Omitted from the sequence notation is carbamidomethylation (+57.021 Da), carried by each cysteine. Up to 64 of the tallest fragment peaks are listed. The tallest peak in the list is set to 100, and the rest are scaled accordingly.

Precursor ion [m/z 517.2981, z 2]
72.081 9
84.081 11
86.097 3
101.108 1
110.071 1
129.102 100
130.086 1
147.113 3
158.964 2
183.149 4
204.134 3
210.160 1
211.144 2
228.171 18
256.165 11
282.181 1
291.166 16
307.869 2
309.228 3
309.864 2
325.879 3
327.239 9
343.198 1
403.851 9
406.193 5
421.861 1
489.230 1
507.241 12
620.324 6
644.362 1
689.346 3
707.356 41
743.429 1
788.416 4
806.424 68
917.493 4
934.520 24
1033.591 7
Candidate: VKVSITDSGK (0.99)
Chemical formula: C44H80N12O16
Mass error: +0.1 ppm
Share of listed intensity explained: 90%
Backbone bonds with an ion: 9 of 9
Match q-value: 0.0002
Fragment assignments: immonium V (72.08); immonium K-NH3 (84.08); immonium L/I (86.10); immonium K (101.11); y1-H2O (129.10); y1-NH3 (130.09); y1 (147.11); y2 (204.13); b2-H2O (210.16); b2-NH3 (211.14); b2 (228.17); y3 (291.17); b3-H2O (309.23); b3 (327.24); y4 (406.19); y5-H2O (489.23); y5 (507.24); y6 (620.32); y7-H2O (689.35); y7 (707.36); b7 (743.43); y8-H2O (788.42); y8 (806.42); y9-NH3 (917.49); y9 (934.52); parent (1033.59)

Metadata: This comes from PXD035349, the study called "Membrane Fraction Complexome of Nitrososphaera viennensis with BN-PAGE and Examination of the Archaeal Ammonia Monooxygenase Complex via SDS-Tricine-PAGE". The sample under study is from Nitrososphaera viennensis EN76. Recorded for this sample: strain: EN76; material: membrane fraction; medium: freshwater medium with ammonium chloride and pyruvate; setting: continuous bioreactor culture; extract: n-dodecyl-beta-D-maltoside solubilised membrane proteins, gel bands. Proteins were digested with trypsin. Recorded on Q Exactive HF. These are deconvoluted peaks, so an ion of higher charge, the precursor included, can appear at its 1+ m/z.